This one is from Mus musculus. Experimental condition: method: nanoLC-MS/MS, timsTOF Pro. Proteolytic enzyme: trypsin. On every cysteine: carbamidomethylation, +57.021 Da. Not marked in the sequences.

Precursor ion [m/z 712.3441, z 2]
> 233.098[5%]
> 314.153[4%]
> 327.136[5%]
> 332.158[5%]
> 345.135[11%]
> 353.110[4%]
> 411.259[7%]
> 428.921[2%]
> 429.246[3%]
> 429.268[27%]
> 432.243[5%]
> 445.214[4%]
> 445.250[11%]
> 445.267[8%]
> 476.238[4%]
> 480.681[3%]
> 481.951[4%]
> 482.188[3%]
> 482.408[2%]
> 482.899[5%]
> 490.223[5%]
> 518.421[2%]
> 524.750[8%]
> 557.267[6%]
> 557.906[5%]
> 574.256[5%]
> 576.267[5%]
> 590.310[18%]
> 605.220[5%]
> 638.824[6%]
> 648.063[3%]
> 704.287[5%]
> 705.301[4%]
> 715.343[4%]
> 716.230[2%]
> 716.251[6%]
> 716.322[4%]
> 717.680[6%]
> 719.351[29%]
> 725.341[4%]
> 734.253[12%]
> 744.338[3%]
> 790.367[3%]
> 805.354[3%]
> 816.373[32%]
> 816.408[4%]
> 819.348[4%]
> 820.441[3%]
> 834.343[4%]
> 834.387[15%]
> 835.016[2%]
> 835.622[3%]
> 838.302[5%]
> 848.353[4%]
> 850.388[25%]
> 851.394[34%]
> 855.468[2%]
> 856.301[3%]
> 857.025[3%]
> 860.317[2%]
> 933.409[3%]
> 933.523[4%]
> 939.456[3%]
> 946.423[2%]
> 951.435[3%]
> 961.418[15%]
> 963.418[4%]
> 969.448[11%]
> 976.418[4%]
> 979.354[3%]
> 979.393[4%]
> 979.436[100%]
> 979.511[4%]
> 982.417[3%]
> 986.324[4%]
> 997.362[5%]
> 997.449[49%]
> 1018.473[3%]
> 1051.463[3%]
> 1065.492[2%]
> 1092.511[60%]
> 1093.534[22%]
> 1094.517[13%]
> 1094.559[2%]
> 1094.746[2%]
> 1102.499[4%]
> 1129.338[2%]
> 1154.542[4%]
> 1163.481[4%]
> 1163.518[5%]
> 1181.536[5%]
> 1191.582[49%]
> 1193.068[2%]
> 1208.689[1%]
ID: TMVIEMESAGEVK [0.99]
Elemental formula: C59H102N14O22S2
Calculated mass: 1422.6735 Da
Intensity explained: 47%
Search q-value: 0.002
Protein: EF-hand calcium-binding domain-containing protein 5 (Efcab5, A0JP43)
Position in protein: 1212-1224
Taxon: Mus musculus
Neutral mass: 1422.674 Da
Interpreted peaks: b(2) at 233.098, b(3)-H2O at 314.153, b(3) at 332.158, ESAG internal at 345.135, y(4) at 432.243, b(4) at 445.250, y(9)++ at 490.223, y(6) at 590.310, y(7) at 719.351, b(7)-H2O at 816.373, b(7) at 834.387, y(8) at 850.388, y(9)-H2O at 961.418, y(9) at 979.436, y(10) at 1092.511, y(11) at 1191.582